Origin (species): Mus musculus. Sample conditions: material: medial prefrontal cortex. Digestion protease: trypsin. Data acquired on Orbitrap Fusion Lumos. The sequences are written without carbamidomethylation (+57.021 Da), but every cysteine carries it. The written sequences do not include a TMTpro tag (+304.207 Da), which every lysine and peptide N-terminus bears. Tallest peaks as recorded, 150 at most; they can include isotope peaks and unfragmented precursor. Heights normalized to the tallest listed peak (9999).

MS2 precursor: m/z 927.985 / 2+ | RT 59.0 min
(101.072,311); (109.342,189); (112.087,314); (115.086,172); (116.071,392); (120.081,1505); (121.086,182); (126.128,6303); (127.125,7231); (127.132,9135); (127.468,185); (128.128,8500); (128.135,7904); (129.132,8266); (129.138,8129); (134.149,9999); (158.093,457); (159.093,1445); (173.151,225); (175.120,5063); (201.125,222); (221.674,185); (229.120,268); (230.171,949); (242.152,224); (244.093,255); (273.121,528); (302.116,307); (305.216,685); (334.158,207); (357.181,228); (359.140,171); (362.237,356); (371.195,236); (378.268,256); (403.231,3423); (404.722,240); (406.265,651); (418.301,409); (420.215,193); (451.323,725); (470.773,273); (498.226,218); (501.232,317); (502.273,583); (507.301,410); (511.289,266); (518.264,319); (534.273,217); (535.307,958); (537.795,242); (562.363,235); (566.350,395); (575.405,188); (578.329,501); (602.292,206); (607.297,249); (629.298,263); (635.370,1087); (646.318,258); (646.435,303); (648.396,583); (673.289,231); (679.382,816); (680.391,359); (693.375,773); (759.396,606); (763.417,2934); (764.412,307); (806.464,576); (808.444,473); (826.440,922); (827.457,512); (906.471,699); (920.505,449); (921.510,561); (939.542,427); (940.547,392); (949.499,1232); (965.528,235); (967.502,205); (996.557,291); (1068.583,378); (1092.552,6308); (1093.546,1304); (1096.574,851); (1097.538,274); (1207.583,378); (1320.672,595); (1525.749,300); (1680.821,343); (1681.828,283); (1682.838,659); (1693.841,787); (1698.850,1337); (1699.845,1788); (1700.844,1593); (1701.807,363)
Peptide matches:
* TELDWFLQDLDR: very high
Calculated monoisotopic mass: 1853.9484 Da
Explained intensity: 80%
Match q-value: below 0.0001
Protein: E3 ubiquitin-protein ligase TTC3 (Ttc3, O88196)
Precursor neutral mass: 1853.955 Da
Fragment assignments:
mz,ion
101.072,imm Q
112.087,imm R-NH3
120.081,imm F
121.086,imm F isotope
126.128,tag reporter
127.125,tag reporter
127.132,tag reporter
128.128,tag reporter
128.135,tag reporter
129.132,tag reporter
129.138,tag reporter
134.149,tag reporter
158.093,y1-NH3
159.093,imm W
175.120,y1
201.125,int. LD-CO
229.120,int. LD
242.152,int. LQ
244.093,int. QD
273.121,y2-NH3
302.116,int. DW
305.216,intact tag
334.158,int. WF
371.195,y6-H2O 2+
378.268,a1
403.231,y3
406.265,b1
501.232,y4-NH3
518.264,y4
535.307,b2
629.298,y5-NH3
646.318,y5
648.396,b3
759.396,y6
763.417,b4
906.471,y7
921.510,a5
949.499,b5
1092.552,y8
1093.546,y8 isotope
1096.574,b6
1207.583,y9
1320.672,y10